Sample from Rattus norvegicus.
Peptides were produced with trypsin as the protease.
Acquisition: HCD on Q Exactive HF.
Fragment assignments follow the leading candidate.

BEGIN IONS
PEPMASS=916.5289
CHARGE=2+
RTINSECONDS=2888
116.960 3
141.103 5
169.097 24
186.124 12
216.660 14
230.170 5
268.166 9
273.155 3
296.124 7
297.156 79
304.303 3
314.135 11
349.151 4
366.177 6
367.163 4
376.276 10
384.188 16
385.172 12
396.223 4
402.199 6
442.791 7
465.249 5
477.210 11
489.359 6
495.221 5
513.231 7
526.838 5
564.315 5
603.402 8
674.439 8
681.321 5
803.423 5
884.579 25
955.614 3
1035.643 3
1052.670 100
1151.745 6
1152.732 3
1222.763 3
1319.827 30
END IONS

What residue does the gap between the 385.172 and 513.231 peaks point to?
A gap of 128.059 fits glutamine (Q), residue mass 128.059.

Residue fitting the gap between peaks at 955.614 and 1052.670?
A gap of 97.056 fits proline (P), residue mass 97.053.

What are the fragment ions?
{"y8": 1052.670, "internal-PAQ": 297.156, "y11": 1319.827, "y6": 884.579, "internal-PA": 169.097, "internal-SPAQ": 384.188, "b4": 385.172, "b3": 314.135, "y1": 376.276, "internal-PAV": 268.166, "y3": 603.402, "y4": 674.439, "b3-H2O": 296.124, "b5": 513.231, "y9": 1151.745, "y2": 489.359, "b7": 681.321, "internal-PA-CO": 141.103, "internal-PAQPAV": 564.315, "y8++": 526.838, "internal-PAQPA": 465.249, "tag ion": 230.170, "b5-H2O": 495.221, "b4-H2O": 367.163, "internal-QPAV": 396.223, "y10": 1222.763, "y7": 955.614, "y8-NH3": 1035.643}

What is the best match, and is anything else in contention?
(ac)-SSPAQPAVPAPLANLK(tmt)
Posterior probability: 99%